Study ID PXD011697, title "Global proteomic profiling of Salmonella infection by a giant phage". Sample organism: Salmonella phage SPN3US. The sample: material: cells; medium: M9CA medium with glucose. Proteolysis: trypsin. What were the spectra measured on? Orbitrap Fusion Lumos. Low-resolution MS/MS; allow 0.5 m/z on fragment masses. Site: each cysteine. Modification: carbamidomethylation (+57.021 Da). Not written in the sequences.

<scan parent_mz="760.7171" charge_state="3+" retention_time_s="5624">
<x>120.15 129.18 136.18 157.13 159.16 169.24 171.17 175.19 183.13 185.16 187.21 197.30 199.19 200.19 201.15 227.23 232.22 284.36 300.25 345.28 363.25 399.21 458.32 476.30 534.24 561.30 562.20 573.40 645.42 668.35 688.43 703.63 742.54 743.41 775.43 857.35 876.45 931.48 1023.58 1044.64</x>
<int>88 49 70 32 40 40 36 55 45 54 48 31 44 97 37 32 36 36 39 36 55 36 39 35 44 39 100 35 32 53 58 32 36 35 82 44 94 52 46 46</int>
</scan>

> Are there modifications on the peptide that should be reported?
No, none.

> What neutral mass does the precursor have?
M = (m/z − 1.00728) × 3 = 2279.129 Da.

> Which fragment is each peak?
120.15 -> Imm-F, 157.13 -> a(2) or y(1)-H2O, 175.19 -> y(1), 185.16 -> b(2), 232.22 -> y(2), 345.28 -> y(3), 458.32 -> y(4), 573.40 -> y(5), 688.43 -> y(6), 775.43 -> y(7), 876.45 -> y(8), 1023.58 -> y(9), 1044.64 -> b(20)-H2O²⁺

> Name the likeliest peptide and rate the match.
LAQQSLSEITGEFTSDDLLGR (confidence 0.99)

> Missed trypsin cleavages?
There are none.

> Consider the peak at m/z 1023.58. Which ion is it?
The annotation at m/z 1023.58 is y(9), which stands for the last 9 residues (FTSDDLLGR), charge 1+.

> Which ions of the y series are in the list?
y1, y2, y3, y4, y5, y6, y7, y8 and y9.

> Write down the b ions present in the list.
b2.